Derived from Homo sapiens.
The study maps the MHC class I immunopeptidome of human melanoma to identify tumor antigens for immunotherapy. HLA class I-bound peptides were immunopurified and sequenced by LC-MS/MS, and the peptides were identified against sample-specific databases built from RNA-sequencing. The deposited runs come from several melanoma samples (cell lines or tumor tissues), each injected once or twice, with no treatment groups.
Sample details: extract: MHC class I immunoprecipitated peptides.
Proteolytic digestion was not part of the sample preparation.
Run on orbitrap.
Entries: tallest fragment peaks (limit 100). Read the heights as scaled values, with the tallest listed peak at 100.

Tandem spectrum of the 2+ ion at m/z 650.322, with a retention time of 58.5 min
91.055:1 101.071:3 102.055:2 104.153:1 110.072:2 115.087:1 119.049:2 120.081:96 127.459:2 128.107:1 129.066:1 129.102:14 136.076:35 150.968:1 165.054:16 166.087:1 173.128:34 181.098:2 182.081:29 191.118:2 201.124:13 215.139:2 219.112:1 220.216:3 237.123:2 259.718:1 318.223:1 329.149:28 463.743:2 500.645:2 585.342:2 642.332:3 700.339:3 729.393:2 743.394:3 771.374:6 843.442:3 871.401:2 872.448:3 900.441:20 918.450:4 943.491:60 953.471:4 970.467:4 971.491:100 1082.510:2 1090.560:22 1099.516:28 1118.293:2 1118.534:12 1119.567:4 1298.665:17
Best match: TVEVRGSNGAFY
Estimated probability: 99%
Modified residues: none
Chemical formula: C57H86N16O19
Calculated monoisotopic mass: 1298.6255 Da
Backbone bonds with an ion: 9 of 11
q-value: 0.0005
Measured neutral mass: 1298.629 Da
Peaks accounted for:
- 101.071: int. GA-CO
- 102.055: imm. E
- 120.081: imm. F
- 129.066: int. GA
- 136.076: imm. Y
- 173.128: a2+
- 182.081: y1+
- 191.118: int. AF-CO
- 201.124: b2+
- 219.112: int. AF
- 329.149: y2+
- 585.342: b5+
- 729.393: b7+
- 843.442: b8+
- 871.401: y8+
- 900.441: b9+
- 943.491: a10+
- 953.471: b10-H2O+
- 970.467: y9+
- 971.491: b10+
- 1082.510: y10-NH3+
- 1099.516: y10+